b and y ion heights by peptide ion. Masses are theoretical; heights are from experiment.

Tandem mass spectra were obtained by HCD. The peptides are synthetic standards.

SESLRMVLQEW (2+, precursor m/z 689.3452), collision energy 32
205.097 76 y1
217.082 20 b2
304.114 4 b3
334.140 13 y2
352.673 3 b6^2
402.208 6 b7^2
458.750 5 b8^2
462.198 4 y3
522.779 2 b9^2
573.299 17 b5
575.282 1 y4
704.340 22 b6
803.408 73 b7
916.492 100 b8
961.492 6 y7
1044.551 99 b9
1074.576 3 y8
1161.609 15 y9
1173.593 79 b10

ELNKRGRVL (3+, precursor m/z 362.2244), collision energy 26
132.102 27 y1
243.134 10 b2
300.701 13 y5^2
364.748 25 y6^2
421.770 100 y7^2
427.751 7 b7^2
444.293 12 y4
477.286 21 b8^2

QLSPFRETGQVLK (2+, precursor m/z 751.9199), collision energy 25
147.113 80 y1
242.150 27 b2
260.197 79 y2
329.182 23 b3
359.265 27 y3
544.345 19 y5
572.791 67 b10^2
622.325 100 b11^2
631.349 39 y11^2
678.867 33 b12^2
687.891 16 y12^2
1144.575 25 b10
1174.658 28 y10
1243.643 99 b11
1261.690 35 y11
1356.727 67 b12

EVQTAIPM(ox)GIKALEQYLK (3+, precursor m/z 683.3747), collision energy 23
147.113 1 y1
229.118 11 b2
357.177 9 b3
458.225 4 b4
496.792 1 y8^2
529.262 4 b5
642.346 3 b6
655.363 3 y11^2
703.889 100 y12^2
760.431 57 y13^2
795.950 46 y14^2
846.474 80 y15^2
864.483 1 y7
910.503 35 y16^2

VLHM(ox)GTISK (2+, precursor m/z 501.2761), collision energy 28
147.113 73 y1
213.160 13 b2
234.145 27 y2
350.219 19 b3
395.200 100 y7^2
451.742 39 y8^2
505.298 14 y5
652.333 24 y6
768.407 6 b7
789.392 38 y7
855.439 10 b8

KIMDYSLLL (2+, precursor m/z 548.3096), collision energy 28
132.102 34 y1
245.186 30 y2
369.678 1 b6^2
373.227 1 b3
488.254 4 b4
651.317 6 b5
738.349 25 b6
851.433 100 b7
964.517 33 b8

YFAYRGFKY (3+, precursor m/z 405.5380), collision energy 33
182.081 100 y1
310.176 30 y2
311.139 9 b2
335.687 4 y5^2
417.219 10 y6^2
452.737 49 y7^2
514.266 5 y4
517.266 9 b8^2
526.272 25 y8^2
670.367 23 y5
701.341 4 b5
833.430 57 y6
904.468 47 y7

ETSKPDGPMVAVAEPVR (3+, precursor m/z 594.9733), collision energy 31
175.119 10 y1
231.098 2 b2
335.698 2 y6^2
371.240 37 y3
406.693 8 b8^2
446.225 2 b4
472.213 7 b9^2
500.283 33 y4
521.747 7 b10^2
557.266 5 b11^2
571.320 100 y5
658.304 2 b6
669.348 4 y13^2
670.388 60 y6
715.326 8 b7
741.425 72 y7
776.911 2 y15^2
840.494 15 y8
943.419 30 b9
971.534 4 y9
1042.487 6 b10
1113.525 11 b11
1337.688 2 y13

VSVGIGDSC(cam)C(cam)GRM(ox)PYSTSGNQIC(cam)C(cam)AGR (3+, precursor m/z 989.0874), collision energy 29
175.119 3 y1
187.108 31 b2
232.140 9 y2
286.176 4 b3
303.178 5 y3
343.198 43 b4
456.282 10 b5
463.208 10 y4
513.303 2 b6
518.227 2 y9^2
561.743 3 y10^2
612.266 4 y11^2
623.239 29 y5
628.330 3 b7
655.782 2 y12^2
698.294 5 b13^2
736.323 19 y6
737.314 5 y13^2
785.840 12 y14^2
828.352 4 b15^2
859.358 3 y15^2
864.381 11 y7
871.868 2 b16^2
922.392 2 b17^2
937.409 2 y16^2
965.908 11 b18^2
965.919 11 y17^2
978.424 7 y8
1035.423 20 b10
1035.446 20 y9
1045.935 13 y18^2
1122.478 20 y10
1125.950 10 y19^2
1169.466 27 y20^2
1226.980 12 y21^2
1255.490 100 y22^2
1310.558 22 y12
1312.032 13 y23^2
1332.042 5 b24^2
1340.543 36 y24^2
1390.077 7 y25^2
1395.581 6 b13
1433.593 5 y26^2
1570.674 6 y14